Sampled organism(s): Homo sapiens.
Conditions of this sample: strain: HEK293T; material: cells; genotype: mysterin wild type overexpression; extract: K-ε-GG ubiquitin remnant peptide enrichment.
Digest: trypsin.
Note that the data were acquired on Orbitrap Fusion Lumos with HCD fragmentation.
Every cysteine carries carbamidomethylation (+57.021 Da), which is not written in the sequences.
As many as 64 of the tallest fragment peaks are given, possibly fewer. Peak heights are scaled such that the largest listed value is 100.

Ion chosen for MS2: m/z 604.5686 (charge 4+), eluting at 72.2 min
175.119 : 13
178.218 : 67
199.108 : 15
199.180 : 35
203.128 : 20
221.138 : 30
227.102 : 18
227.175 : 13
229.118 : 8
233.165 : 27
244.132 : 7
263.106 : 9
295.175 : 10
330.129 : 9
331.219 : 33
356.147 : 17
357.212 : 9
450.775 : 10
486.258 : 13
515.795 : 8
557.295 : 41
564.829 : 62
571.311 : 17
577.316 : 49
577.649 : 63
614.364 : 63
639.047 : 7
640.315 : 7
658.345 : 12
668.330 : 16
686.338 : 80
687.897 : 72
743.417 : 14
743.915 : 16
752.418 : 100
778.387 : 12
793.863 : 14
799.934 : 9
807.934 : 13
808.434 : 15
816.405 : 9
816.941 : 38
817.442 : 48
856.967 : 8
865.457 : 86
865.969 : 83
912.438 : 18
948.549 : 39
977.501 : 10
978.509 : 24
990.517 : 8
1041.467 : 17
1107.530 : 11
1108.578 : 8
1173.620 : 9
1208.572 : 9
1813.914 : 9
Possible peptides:
1. KVEEAEPEEFVVEK[+114.0429]VLDRR (confidence 0.99)
Modifications: a diglycine remnant of ubiquitin on K14
Calculated monoisotopic mass: 2414.2442 Da
Mass error: +0.5 ppm
Bond coverage: 12 of 18
Species: Homo sapiens
Order not fixed by the main ion series: K1-E3, V12-E13, K14-D17
Interpreted peaks:
  175.119 y1
  199.108 internal-EP-CO
  227.102 internal-EP
  229.118 internal-VE
  330.129 internal-EEA
  331.219 y2
  356.147 internal-EPE
  357.212 b3
  450.775 y6(2+)
  486.258 b4
  557.295 b5
  564.829 y8(2+)
  577.316 y13(3+)
  577.649 y13(3+) iso1
  614.364 y9(2+)
  658.345 a6
  668.330 b6-H2O
  686.338 b6
  687.897 y10(2+)
  743.417 y11-H2O(2+)
  743.915 y11-NH3(2+)
  752.418 y11(2+)
  807.934 y12-H2O(2+)
  808.434 y12-NH3(2+)
  816.941 y12(2+)
  817.442 y12(2+) iso1
  865.457 y13(2+)
  912.438 b8
  1041.467 b9